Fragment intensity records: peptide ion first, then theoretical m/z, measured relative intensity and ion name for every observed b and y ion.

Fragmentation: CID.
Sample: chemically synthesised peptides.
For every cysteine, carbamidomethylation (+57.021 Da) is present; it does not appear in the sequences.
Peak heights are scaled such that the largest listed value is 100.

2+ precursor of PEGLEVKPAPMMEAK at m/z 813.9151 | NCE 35
```text
(227.103 1) b2;
(284.124 8) b3;
(347.193 2) y3;
(377.211 1) b7++;
(389.185 1) y7++;
(397.208 7) b4;
(461.256 1) b9++;
(478.233 3) y4;
(501.759 1) y9++;
(526.251 20) b5;
(551.293 1) y10++;
(575.302 1) b11++;
(609.273 2) y5;
(615.815 2) y11++;
(625.319 33) b6;
(640.823 2) b12++;
(672.357 3) y12++;
(700.867 25) y13++;
(705.344 4) b13++;
(706.326 21) y6;
(740.862 11) b14++;
(753.414 30) b7;
(765.389 4) y14++;
(777.363 10) y7;
(850.467 2) b8;
(874.416 100) y8;
(921.504 12) b9;
(1002.511 37) y9;
(1018.557 1) b10;
(1101.579 23) y10;
(1149.597 4) b11;
(1230.622 12) y11;
(1280.638 4) b12;
(1343.706 1) y12;
(1400.728 3) y13;
(1409.680 15) b13;
(1480.717 5) b14;
(1529.770 1) y14
```

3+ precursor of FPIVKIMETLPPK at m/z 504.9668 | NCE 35
```text
(147.113 1) y1;
(171.113 1) y3++;
(244.166 3) y2;
(245.128 11) b2;
(278.179 1) y5++;
(293.192 1) b5++;
(341.218 18) y3;
(349.734 1) b6++;
(358.213 5) b3;
(408.220 2) y7++;
(415.254 2) b7++;
(454.302 5) y4;
(457.281 7) b4;
(464.762 2) y8++;
(479.775 3) b8++;
(528.810 9) y9++;
(555.350 6) y5;
(578.344 23) y10++;
(585.376 5) b5;
(586.841 6) b10++;
(634.886 100) y11++;
(635.367 100) b11++;
(683.412 63) y12++;
(683.894 63) b12++;
(684.393 19) y6;
(698.460 2) b6;
(815.433 4) y7;
(829.500 1) b7;
(928.517 5) y8;
(958.543 1) b8;
(1056.612 1) y9;
(1059.591 1) b9;
(1172.675 1) b10
```

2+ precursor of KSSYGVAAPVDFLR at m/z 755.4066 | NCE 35
```text
(216.134 1) b2;
(288.203 1) y2;
(303.166 2) b3;
(347.182 1) b7++;
(409.232 1) y7++;
(431.227 2) b9++;
(435.271 36) y3;
(466.230 5) b4;
(480.761 1) b10++;
(494.285 3) y9++;
(523.251 3) b5;
(538.275 1) b11++;
(550.298 4) y4;
(604.327 7) y11++;
(622.320 24) b6;
(649.367 1) y5;
(668.351 1) b13++;
(691.359 1) y13++;
(693.357 18) b7;
(746.420 88) y6;
(764.394 12) b8;
(817.457 55) y7;
(861.446 1) b9;
(888.494 100) y8;
(960.515 3) b10;
(987.562 19) y9;
(1044.584 42) y10;
(1075.542 29) b11;
(1207.647 13) y11;
(1222.610 2) b12;
(1294.679 16) y12;
(1335.694 3) b13;
(1381.711 23) y13
```

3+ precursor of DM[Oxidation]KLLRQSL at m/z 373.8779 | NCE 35
```text
(132.102 15) y1;
(196.086 1) b3++;
(219.134 8) y2;
(252.628 1) b4++;
(263.070 12) b2;
(308.692 6) y5++;
(309.170 10) b5++;
(347.193 39) y3;
(365.235 39) y6++;
(387.221 13) b6++;
(391.165 3) b3;
(429.282 40) y7++;
(451.250 15) b7++;
(494.766 100) b8++;
(503.294 44) y4;
(504.249 17) b4;
(616.378 9) y5;
(617.333 3) b5;
(729.462 1) y6;
(773.434 1) b6;
(857.557 1) y7;
(901.492 1) b7
```